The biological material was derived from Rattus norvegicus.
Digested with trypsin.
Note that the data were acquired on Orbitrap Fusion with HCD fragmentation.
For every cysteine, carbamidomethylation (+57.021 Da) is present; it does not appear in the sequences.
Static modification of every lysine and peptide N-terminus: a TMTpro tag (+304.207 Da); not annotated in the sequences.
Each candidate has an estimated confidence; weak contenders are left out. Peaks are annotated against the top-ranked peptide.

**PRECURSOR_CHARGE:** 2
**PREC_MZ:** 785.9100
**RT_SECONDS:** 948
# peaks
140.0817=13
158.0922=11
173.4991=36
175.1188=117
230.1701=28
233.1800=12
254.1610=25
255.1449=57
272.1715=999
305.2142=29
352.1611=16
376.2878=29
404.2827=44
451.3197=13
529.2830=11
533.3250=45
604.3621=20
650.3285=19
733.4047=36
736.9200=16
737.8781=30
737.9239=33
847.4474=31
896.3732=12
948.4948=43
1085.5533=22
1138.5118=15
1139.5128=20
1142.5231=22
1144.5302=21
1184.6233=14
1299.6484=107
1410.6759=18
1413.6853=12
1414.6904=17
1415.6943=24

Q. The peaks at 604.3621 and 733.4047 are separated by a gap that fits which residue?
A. The gap comes to 129.0426. The residue that fits is glutamate (E), residue mass 129.0426.

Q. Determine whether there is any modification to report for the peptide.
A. None to report.

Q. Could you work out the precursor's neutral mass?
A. (m/z − 1.00728) × 2 = 1569.805 Da.

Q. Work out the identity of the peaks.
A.
158.09,y1-NH3
175.12,y1
254.16,y2-H2O
255.14,y2-NH3
272.17,y2
305.21,intact tag
352.16,internal HVD
376.29,a1
404.28,b1
533.33,b2
604.36,b3
650.33,b9^2
733.40,b4
847.45,b5
948.49,b6
1085.55,b7
1184.62,b8
1299.65,b9

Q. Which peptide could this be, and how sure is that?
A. VEAENTHVDPR - confident, 99%